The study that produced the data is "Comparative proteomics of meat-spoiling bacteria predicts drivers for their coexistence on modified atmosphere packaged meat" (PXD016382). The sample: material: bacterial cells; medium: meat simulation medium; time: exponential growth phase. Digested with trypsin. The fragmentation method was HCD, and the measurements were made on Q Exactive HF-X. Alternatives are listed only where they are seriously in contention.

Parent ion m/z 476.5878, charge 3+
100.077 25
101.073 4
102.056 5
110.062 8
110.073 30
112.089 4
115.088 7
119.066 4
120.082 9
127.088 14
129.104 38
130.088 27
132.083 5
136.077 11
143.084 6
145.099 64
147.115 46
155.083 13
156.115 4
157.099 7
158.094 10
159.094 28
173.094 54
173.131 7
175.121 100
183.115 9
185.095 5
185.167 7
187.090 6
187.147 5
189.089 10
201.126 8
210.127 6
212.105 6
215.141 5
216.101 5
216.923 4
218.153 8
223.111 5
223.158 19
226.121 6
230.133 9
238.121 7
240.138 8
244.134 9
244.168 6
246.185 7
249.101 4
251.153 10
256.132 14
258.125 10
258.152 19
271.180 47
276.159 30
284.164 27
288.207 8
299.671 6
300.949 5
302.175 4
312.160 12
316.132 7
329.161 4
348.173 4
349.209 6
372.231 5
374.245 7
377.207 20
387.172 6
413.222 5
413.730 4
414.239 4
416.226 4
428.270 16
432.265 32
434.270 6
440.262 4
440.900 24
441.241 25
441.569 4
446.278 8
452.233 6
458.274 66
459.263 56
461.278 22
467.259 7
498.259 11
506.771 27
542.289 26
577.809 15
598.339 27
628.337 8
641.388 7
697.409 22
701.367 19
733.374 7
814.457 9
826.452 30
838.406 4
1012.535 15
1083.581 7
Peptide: ATTAAWEVHSGAVK, confident
Mods: none | Elemental formula: C63H98N18O20 | Intensity explained: 40% | Bonds covered: 11 of 13 | Measured neutral mass: 1426.742 Da | Order not fixed by the main ion series: A1-T2, G11-A12
Ions assigned: 102.056 -> imm(E); 110.073 -> imm(H); 129.104 -> y1-H2O; 130.088 -> y1-NH3; 145.099 -> a2; 147.115 -> y1; 155.083 -> b2-H2O; 159.094 -> imm(W); 173.094 -> b2; 216.101 -> int SGA; 226.121 -> int TAA-H2O; 244.134 -> int TAA; 246.185 -> y2; 256.132 -> b3-H2O; 299.671 -> y6²⁺; 349.209 -> y7²⁺; 374.245 -> y4; 387.172 -> int AWE; 413.730 -> y8²⁺; 461.278 -> y5; 498.259 -> y9-NH3²⁺; 506.771 -> y9²⁺; 542.289 -> y10²⁺; 577.809 -> y11²⁺; 598.339 -> y6; 628.337 -> y12²⁺; 697.409 -> y7; 826.452 -> y8; 1012.535 -> y9; 1083.581 -> y10